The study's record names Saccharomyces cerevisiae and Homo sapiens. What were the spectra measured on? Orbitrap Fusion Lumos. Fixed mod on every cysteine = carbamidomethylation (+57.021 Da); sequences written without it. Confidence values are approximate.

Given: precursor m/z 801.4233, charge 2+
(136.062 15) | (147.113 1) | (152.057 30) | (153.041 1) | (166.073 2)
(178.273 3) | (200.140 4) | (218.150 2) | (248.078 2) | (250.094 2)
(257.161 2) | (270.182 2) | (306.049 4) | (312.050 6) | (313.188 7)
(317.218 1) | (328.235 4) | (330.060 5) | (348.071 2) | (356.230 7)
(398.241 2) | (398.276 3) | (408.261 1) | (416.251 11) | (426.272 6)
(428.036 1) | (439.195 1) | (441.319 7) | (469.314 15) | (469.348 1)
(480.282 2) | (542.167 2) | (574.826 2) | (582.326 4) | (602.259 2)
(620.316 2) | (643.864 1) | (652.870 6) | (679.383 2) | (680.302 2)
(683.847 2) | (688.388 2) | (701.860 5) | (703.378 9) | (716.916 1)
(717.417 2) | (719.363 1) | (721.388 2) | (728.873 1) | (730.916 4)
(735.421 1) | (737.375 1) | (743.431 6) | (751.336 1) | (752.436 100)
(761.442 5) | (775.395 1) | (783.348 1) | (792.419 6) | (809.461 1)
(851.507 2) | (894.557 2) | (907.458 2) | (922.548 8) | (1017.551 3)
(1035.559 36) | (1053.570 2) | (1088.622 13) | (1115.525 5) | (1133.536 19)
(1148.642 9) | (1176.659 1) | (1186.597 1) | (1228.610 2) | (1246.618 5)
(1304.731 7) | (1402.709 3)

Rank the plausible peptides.
AKGVIPERAPS[+79.9663]PTAK
Estimated probability: 99%
Runners-up: n/a

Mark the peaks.
147.113 [y1]; 200.140 [b2]; 218.150 [y2]; 257.161 [b3]; 270.182 [int(GVI)]; 328.235 [a4]; 356.230 [b4]; 398.241 [y4-H2O]; 398.276 [int(KGVI)]; 416.251 [y4]; 441.319 [a5]; 469.314 [b5]; 574.826 [y11-H3PO4++]; 582.326 [y6-H3PO4]; 643.864 [b13-H3PO4++]; 652.870 [y13-H3PO4++]; 679.383 [b14-H3PO4++]; 680.302 [y6]; 683.847 [b13-H2O++]; 701.860 [y13++]; 716.916 [y14-H3PO4++]; 717.417 [y14-H3PO4++ iso1]; 719.363 [b14-H2O++]; 751.336 [y7]; 752.436 [p-H3PO4++]; 792.419 [p-H2O++]; 809.461 [y8-H3PO4]; 851.507 [b8]; 894.557 [a9]; 922.548 [b9]; 1035.559 [y10-H3PO4]; 1088.622 [b11-H3PO4]; 1115.525 [y10-H2O]; 1133.536 [y10]; 1148.642 [y11-H3PO4]; 1186.597 [b11]; 1228.610 [y11-H2O]; 1246.618 [y11]; 1304.731 [y13-H3PO4]; 1402.709 [y13]